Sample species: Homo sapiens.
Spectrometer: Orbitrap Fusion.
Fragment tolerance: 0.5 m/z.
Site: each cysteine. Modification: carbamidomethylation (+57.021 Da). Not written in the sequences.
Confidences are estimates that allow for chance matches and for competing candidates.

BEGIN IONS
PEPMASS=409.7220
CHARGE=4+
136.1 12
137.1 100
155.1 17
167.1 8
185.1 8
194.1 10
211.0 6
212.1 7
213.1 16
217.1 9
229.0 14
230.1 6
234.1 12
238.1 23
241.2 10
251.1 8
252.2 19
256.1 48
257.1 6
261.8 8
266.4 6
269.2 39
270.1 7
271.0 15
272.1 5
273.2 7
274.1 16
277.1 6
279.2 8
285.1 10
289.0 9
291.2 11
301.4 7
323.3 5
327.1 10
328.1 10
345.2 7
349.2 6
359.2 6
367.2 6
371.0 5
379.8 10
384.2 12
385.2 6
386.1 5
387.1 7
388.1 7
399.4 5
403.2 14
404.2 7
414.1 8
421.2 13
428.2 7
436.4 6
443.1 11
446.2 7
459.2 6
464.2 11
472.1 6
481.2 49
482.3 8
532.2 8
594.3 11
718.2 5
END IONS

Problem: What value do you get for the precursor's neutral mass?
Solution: Computed: 1634.859 Da. Method: (m/z − 1.00728) × 4.

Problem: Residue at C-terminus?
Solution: It is lysine (K).

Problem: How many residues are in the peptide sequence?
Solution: It has 14 residues.

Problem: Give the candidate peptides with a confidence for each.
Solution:
1. K(+8.01)HFEANNGK(+8.01)LPDNK(+8.01) [0.99]

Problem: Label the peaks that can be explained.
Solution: 155.1 y(1) | 269.2 y(2) | 384.2 y(3) | 481.2 y(4) | 241.2 y(4)++ | 594.3 y(5) | 274.1 b(2) | 421.2 b(3) | 137.1 y(1)-H2O | 251.1 y(2)-H2O | 367.2 y(3)-NH3 | 464.2 y(4)-NH3 | 256.1 b(2)-H2O | 403.2 b(3)-H2O | 532.2 b(4)-H2O | 482.3 y(4) 13C

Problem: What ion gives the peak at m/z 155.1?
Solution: Identity of m/z 155.1: y(1) - the last residue (K), charge 1+.

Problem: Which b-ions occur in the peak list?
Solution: b2 and b3.

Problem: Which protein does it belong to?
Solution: Leucine--tRNA ligase, cytoplasmic (LARS1, Q9P2J5), residues 957 to 970.

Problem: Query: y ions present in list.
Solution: y1, y2, y3, y4 and y5.